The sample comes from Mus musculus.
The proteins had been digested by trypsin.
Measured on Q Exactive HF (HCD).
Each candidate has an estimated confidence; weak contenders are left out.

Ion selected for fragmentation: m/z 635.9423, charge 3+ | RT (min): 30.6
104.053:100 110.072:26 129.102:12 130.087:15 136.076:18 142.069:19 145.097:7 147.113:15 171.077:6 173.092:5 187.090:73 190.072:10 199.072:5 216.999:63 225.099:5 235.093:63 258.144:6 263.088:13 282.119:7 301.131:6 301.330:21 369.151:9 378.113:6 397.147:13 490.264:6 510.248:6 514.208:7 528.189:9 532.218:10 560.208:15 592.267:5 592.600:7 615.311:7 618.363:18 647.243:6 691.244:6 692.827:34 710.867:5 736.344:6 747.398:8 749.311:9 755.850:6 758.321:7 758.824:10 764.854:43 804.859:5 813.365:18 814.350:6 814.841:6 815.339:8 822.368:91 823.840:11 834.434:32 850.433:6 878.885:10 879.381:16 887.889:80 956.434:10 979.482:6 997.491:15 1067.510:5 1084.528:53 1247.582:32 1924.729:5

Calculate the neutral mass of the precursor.
Neutral mass: 1904.805 Da; formula: (m/z − 1.00728) × 3.

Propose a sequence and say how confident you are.
MMN[Deamidated]GSHYSYSESRVEK, 0.99

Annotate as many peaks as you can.
104.053 (imm M) | 110.072 (imm H) | 129.102 (y1-H2O) | 130.087 (y1-NH3) | 136.076 (imm Y) | 147.113 (y1) | 225.099 (SH internal) | 235.093 (a2) | 258.144 (y2-H2O) | 263.088 (b2) | 282.119 (GSH internal) | 301.131 (HY internal) | 378.113 (b3) | 397.147 (N[Deamidated]GSH internal) | 528.189 (b9-NH3 2+) | 618.363 (y5) | 692.827 (y11 2+) | 736.344 (y12 2+) | 747.398 (y6) | 755.850 (y13-H2O 2+) | 764.854 (y13 2+) | 813.365 (y14-H2O 2+) | 822.368 (y14 2+) | 834.434 (y7) | 878.885 (y15-H2O 2+) | 879.381 (y15-NH3 2+) | 887.889 (y15 2+) | 979.482 (y8-H2O) | 997.491 (y8) | 1067.510 (y9-NH3) | 1084.528 (y9) | 1247.582 (y10)

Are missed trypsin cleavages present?
The enzyme failed to cut after R13, giving a count of 1.

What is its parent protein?
Parkinson disease protein 7 homolog (Park7, Q99LX0), residues 133 to 148.

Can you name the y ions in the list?
y1, y5, y6, y7, y8, y9, y10, y11, y12, y13, y14 and y15.